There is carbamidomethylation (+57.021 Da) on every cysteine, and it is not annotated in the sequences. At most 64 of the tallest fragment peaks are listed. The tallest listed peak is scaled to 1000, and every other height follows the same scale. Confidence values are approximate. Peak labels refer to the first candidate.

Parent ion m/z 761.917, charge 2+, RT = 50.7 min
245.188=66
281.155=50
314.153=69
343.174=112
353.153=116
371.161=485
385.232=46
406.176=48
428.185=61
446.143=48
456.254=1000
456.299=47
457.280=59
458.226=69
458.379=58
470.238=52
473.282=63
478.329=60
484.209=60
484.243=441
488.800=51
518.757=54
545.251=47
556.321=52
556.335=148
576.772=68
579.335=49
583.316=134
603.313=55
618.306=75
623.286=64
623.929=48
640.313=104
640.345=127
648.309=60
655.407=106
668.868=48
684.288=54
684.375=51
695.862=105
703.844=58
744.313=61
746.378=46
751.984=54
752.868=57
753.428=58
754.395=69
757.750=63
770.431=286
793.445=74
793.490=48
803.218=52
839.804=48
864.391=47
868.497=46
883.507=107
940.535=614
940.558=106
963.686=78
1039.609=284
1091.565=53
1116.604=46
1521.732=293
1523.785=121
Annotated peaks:
y5: 556.32
y6 +V: 655.41
y7 +D: 770.43
y8 +L: 883.51
y9 +G: 940.54
y10 +V: 1039.61
b4: 371.16
b5 +I: 484.24
b6 +V: 583.32
b7 +G: 640.35
b8 +L: 753.43
y3-17: 343.17
b4-18: 353.15
a5: 456.25
Candidate sequences: {"[Gln->pyro-Glu]-QTTGIVGLDVVPNAR": 0.90}
Modifications: cyclisation to pyroglutamate on the N-terminus
Intensity explained: 54%
Precursor neutral mass: 1521.819 Da

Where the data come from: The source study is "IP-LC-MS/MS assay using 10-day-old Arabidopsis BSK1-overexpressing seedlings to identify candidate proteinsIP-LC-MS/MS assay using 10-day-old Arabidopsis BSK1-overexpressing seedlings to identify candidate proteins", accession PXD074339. Sample origin: Arabidopsis thaliana. Recorded for this sample: material: seedlings; time: 10 days; extract: anti-GFP immunoprecipitation. The enzyme used for digestion was trypsin. Fragmentation was carried out by CID, with timsTOF Pro as the instrument.